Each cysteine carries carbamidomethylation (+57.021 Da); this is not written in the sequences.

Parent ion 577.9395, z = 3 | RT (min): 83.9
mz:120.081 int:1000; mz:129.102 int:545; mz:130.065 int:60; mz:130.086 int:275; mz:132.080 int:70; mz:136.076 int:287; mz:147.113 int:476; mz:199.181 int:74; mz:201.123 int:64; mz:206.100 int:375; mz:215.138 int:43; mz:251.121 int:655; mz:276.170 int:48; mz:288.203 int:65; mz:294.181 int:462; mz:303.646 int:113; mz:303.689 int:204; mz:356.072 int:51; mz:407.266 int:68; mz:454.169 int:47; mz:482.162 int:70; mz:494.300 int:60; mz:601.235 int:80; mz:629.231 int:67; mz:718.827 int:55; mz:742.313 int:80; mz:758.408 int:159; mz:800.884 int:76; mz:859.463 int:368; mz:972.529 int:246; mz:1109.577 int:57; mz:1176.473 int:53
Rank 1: MFDDNHLTYTSLFK [0.99]
Modifications: none
Calculated mass: 1730.7974 Da
Precursor mass error: -0.4 ppm
Bond coverage: 9 of 13
From protein: LysR family transcriptional regulator (IGS65_002195, A0AAX1K3G5)
Residues: 157-170
Species: Streptococcus mutans
Measured neutral mass: 1730.797 Da
Order not fixed by the main ion series: F2-N5, Y9-T10
Ion assignments:
mz:120.081 int:1000 = Imm-F; mz:129.102 int:545 = y1-H2O; mz:130.065 int:60 = ?; mz:130.086 int:275 = y1-NH3; mz:132.080 int:70 = ?; mz:136.076 int:287 = Imm-Y; mz:147.113 int:476 = y1; mz:199.181 int:74 = ?; mz:201.123 int:64 = internal SL; mz:206.100 int:375 = ?; mz:215.138 int:43 = internal LT; mz:251.121 int:655 = a2; mz:276.170 int:48 = y2-H2O; mz:288.203 int:65 = ?; mz:294.181 int:462 = y2; mz:303.646 int:113 = ?; mz:303.689 int:204 = ?; mz:356.072 int:51 = ?; mz:407.266 int:68 = y3; mz:454.169 int:47 = ?; mz:482.162 int:70 = internal DDNH; mz:494.300 int:60 = y4; mz:601.235 int:80 = ?; mz:629.231 int:67 = ?; mz:718.827 int:55 = y12-NH3++; mz:742.313 int:80 = ?; mz:758.408 int:159 = y6; mz:800.884 int:76 = y13++; mz:859.463 int:368 = y7; mz:972.529 int:246 = y8; mz:1109.577 int:57 = y9; mz:1176.473 int:53 = ?

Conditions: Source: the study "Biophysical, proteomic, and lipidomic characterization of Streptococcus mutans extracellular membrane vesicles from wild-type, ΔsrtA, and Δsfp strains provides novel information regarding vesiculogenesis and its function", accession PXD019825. The sample was obtained from Streptococcus mutans serotype C. Recorded for this sample: material: cytoplasmic membrane; medium: Terleckyj defined medium; genotype: wild type. Digestion protease: trypsin. The mass spectrometer used for acquisition was Q Exactive HF.